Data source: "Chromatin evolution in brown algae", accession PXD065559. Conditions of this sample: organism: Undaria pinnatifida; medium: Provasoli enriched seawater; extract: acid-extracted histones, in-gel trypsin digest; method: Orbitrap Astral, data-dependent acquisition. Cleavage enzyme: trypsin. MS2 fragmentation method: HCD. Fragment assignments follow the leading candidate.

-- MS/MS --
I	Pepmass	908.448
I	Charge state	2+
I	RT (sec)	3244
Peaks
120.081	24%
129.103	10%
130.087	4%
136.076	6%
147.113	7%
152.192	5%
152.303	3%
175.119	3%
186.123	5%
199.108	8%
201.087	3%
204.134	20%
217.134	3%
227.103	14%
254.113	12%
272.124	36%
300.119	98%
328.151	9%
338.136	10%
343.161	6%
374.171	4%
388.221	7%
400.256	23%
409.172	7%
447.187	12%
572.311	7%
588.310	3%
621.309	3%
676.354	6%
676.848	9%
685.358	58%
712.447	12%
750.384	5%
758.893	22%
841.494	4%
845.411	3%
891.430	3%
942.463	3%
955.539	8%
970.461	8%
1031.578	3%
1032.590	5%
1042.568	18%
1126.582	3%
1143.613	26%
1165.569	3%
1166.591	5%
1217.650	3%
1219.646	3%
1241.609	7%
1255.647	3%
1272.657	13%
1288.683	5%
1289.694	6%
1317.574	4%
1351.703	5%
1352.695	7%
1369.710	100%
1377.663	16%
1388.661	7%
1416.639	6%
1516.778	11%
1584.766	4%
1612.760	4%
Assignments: [(147.113, "y1 +K"), (204.134, "y2 +G"), (400.256, "y4 +PV"), (712.447, "y7 +GRV"), (841.494, "y8 +E"), (955.539, "y9 +N"), (1042.568, "y10 +S"), (1143.613, "y11 +T"), (572.311, "y11++"), (1272.657, "y12 +E"), (1369.710, "y13 +P"), (685.358, "y13++"), (1516.778, "y14 +F"), (758.893, "y14++"), (300.119, "b3 +(fo)-DGV"), (447.187, "b4 +F"), (1317.574, "b12"), (1416.639, "b13 +V"), (1612.760, "b15 +PV"), (129.103, "y1-H2O"), (130.087, "y1-NH3"), (186.123, "y2-H2O"), (1126.582, "y11-NH3"), (1351.703, "y13-H2O"), (1352.695, "y13-NH3"), (676.354, "y13-H2O++"), (676.848, "y13-NH3++"), (750.384, "y14-NH3++"), (272.124, "a3"), (1584.766, "a15"), (199.108, "internal PE-CO"), (227.103, "internal PE"), (328.151, "internal PET"), (374.171, "internal FPE"), (120.081, "immonium F")]
Candidate sequences: {"(fo)-DGVFPETSNEGRVPVGK": "80%"}